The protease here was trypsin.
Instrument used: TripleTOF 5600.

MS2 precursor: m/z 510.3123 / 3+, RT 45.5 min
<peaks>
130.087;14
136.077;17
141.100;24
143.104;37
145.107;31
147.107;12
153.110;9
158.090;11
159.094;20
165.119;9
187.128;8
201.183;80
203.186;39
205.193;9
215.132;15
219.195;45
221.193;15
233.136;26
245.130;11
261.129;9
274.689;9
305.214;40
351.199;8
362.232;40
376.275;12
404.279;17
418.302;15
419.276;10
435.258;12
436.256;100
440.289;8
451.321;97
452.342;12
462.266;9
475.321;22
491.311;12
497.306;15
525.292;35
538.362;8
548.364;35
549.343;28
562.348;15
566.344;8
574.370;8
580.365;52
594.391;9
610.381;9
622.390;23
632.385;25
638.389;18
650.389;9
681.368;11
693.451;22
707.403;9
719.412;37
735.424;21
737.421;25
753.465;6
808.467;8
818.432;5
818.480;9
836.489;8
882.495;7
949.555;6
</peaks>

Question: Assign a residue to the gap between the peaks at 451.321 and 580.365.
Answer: Subtraction gives 129.044, which matches the residue mass of glutamate (E) (129.043).

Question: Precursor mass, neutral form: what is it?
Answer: The neutral mass is 1527.915 Da, from (m/z − 1.00728) × 3.

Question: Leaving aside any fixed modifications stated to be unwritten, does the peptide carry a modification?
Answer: Yes. Modification entry: an iTRAQ 8-plex tag on the N-terminus and an iTRAQ 8-plex tag on K8.

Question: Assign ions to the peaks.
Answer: 451.32 y1, 580.37 y2, 693.45 y3, 436.26 b1, 549.34 b2, 650.39 b3, 737.42 b4, 836.49 b5, 562.35 y2-H2O, 632.39 b3-H2O, 719.41 b4-H2O, 818.48 b5-H2O, 622.39 a3, 305.21 intact tag

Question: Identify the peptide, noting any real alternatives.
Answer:
1) [iTRAQ8plex]-MITSVLEK[iTRAQ8plex] (99%)

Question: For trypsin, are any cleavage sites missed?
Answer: None were missed.